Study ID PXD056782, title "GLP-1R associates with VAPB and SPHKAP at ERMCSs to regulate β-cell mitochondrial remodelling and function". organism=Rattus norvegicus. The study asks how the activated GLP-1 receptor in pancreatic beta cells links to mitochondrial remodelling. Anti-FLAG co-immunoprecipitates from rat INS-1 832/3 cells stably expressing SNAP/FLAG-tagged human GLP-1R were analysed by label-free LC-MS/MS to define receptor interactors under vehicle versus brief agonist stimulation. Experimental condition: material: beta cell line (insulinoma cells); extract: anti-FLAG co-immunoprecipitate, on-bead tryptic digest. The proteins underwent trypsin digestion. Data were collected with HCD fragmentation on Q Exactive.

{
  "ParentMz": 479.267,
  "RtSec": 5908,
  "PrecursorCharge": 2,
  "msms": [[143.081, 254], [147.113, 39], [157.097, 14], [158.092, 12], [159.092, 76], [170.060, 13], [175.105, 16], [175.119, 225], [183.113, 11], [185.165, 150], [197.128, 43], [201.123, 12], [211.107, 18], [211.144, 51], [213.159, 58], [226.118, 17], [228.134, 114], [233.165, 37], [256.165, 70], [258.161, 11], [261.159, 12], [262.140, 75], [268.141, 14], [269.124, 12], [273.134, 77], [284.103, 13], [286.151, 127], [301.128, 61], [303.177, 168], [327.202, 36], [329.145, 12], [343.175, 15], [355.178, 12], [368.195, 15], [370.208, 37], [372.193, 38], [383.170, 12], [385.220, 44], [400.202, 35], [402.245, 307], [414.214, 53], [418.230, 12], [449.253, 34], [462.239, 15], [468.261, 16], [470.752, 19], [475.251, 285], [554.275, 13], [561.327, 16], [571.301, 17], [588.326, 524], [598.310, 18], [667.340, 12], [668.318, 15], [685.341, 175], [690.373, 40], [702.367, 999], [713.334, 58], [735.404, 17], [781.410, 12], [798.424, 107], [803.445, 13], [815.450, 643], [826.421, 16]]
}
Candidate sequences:
  [Carbamyl]-VINWVQR (90%)
Molecular formula: C43H68N14O11
Calculated mass: 956.5192 Da
Explained intensity: 75%
Protein: Influenza virus NS1A binding protein (Predicted), isoform CRA_b (Ivns1abp, A6ICS0)
Precursor neutral mass: 956.519 Da
Order taken from the database: none
Labelled peaks: y5 (702.367); y6 (815.450); y4 (588.326); y3 (402.245); b1 (143.081); y1 (175.119); y5-NH3 (685.341); y2 (303.177); y2-NH3 (286.151); int IN (228.134); y6-NH3 (798.424); int NW-CO (273.134); imm(W) (159.092); b2 (256.165); int NW (301.128); int INW (414.214); y3-NH3 (385.220); b3 (370.208); precursor-NH3²⁺ (470.752); y4-NH3 (571.301); y5-NH3²⁺ (343.175); y1-NH3 (158.092)